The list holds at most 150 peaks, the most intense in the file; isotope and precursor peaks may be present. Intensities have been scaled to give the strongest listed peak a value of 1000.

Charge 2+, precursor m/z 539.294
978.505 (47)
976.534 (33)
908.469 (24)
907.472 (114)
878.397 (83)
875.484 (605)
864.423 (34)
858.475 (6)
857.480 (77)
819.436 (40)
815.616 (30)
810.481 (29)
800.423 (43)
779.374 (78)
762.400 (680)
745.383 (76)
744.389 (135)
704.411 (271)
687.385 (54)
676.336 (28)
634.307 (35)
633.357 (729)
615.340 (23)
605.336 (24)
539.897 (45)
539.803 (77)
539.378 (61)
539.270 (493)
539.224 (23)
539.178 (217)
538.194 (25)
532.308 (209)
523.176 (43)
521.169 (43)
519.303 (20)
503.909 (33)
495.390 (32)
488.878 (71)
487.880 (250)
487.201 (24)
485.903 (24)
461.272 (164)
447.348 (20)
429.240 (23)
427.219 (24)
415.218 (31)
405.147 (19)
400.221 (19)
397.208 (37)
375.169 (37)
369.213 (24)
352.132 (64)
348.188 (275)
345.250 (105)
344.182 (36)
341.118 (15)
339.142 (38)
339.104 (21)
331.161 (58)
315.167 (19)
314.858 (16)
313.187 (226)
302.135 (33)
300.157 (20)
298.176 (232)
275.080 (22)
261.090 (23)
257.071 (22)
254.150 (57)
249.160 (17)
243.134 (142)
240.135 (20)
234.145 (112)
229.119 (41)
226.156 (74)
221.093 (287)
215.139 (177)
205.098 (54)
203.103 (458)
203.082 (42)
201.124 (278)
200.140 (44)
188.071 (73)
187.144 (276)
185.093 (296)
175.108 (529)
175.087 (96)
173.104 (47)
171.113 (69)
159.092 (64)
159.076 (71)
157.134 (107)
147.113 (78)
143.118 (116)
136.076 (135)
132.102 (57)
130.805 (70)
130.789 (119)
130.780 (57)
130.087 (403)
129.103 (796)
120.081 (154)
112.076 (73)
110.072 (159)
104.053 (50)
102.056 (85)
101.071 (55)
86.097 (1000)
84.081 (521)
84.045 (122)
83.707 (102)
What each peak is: 147.113 y1 | 234.145 y2 | 348.188 y3 | 461.272 y4 | 532.308 y5 | 633.357 y6 | 762.400 y7 | 875.484 y8 | 976.534 y9 | 203.103 b2 | 129.103 y1-H2O | 130.087 y1-NH3 | 331.161 y3-NH3 | 615.340 y6-H2O | 744.389 y7-H2O | 857.480 y8-H2O | 429.240 y8-H2O++ | 185.093 b2-H2O | 298.176 b3-H2O | 427.219 b4-H2O | 175.108 a2 | 187.144 internal-TL-CO | 215.139 internal-TL | 243.134 internal-LE | 302.135 internal-ETA | 315.167 internal-LNS | 344.182 internal-TLE | 400.221 internal-TALN | 415.218 internal-LETA | 84.045 imm E-H2O | 84.081 imm K-NH3 | 86.097 imm L/I | 102.056 imm E
Candidate peptides:
  TTLETALNSK - 0.99
PTMs: none
Chemical formula: C45H80N12O18
Monoisotopic mass: 1076.5714 Da
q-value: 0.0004
Species: Homo sapiens
Precursor neutral mass: 1076.573 Da
Residues whose order the peaks leave open: none

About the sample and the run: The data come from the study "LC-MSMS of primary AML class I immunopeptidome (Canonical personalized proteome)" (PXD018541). Source organism: Homo sapiens. Sample conditions: material: leukemic blasts; clinical group: acute myeloid leukemia; extract: MHC class I peptides. No protease was used to prepare these peptides. MS/MS acquired on Q Exactive HF.